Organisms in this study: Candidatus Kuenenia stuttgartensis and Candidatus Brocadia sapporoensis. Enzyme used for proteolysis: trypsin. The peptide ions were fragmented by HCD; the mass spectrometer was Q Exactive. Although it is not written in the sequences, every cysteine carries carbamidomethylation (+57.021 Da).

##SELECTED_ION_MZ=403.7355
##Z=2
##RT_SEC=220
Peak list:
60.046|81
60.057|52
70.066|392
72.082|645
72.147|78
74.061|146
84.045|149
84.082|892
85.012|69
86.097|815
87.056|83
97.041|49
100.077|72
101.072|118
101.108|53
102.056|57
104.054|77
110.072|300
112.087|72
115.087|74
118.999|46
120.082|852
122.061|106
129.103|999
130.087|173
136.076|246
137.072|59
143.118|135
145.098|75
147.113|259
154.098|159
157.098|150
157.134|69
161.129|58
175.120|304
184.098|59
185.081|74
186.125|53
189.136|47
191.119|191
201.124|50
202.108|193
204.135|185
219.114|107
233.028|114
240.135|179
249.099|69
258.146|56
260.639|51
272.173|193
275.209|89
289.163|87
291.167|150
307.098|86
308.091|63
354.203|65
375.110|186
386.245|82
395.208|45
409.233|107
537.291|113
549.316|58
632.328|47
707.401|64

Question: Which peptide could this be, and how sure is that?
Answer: VGIQHPR
Estimated confidence: 95%

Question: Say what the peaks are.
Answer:
- a2, 129.10
- imm. L/I, 86.10
- imm. V, 72.08
- imm. P, 70.07
- y1, 175.12
- imm. H, 110.07
- y2, 272.17
- b2, 157.10
- imm. Q-NH3, 84.05
- imm. Q, 101.07
- y4, 537.29
- y3, 409.23
- imm. R-NH3, 112.09
- y6 2+, 354.20
- y6, 707.40
- y4-NH3 2+, 260.64